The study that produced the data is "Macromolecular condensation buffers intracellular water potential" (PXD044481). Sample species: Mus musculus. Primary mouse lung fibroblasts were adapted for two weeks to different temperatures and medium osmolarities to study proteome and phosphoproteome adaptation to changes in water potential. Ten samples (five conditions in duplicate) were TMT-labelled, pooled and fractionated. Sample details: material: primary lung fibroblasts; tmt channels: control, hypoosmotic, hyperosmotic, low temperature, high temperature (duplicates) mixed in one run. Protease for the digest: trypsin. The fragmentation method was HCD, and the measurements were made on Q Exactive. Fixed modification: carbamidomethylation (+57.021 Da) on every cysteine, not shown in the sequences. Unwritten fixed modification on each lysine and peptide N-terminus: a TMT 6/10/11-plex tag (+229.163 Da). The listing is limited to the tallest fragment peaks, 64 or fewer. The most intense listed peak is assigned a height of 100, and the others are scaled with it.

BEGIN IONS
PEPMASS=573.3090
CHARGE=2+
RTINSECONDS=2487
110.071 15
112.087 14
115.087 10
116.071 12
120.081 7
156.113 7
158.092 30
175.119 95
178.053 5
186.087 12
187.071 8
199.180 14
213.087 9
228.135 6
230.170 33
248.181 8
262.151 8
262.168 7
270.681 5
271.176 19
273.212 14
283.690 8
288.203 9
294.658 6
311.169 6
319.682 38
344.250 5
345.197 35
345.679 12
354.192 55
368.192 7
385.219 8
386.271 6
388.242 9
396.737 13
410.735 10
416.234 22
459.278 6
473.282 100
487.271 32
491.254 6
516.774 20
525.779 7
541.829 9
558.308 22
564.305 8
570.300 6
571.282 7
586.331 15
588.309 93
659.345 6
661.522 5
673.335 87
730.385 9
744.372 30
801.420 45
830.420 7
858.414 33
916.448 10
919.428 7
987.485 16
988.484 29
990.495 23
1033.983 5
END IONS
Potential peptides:
#1 DAAADANLR: 0.99
Mods: only the fixed ones
Theoretical neutral mass: 1144.6039 Da
Precursor error: -0.4 ppm
Matched intensity: 65%
Backbone bonds with an ion: 8 of 8
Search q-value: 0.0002
Protein match: HEAT repeat-containing protein 5A (Heatr5a, Q5PRF0)
Species: Mus musculus
Precursor neutral mass: 1144.603 Da
Peak identities: [(112.087, "imm R-NH3"), (158.092, "y1-NH3"), (175.119, "y1"), (186.087, "internal AN"), (187.071, "internal AD"), (228.135, "internal NL"), (230.170, "whole tag"), (271.176, "y2-NH3"), (288.203, "y2"), (294.658, "y5 2+"), (345.197, "b1"), (385.219, "y3-NH3"), (388.242, "a2"), (416.234, "b2"), (459.278, "a3"), (473.282, "y4"), (487.271, "b3"), (558.308, "b4"), (564.305, "precursor-H2O 2+"), (570.300, "y5-H2O"), (571.282, "y5-NH3"), (588.309, "y5"), (659.345, "y6"), (673.335, "b5"), (730.385, "y7"), (744.372, "b6"), (801.420, "y8"), (830.420, "a7"), (858.414, "b7")]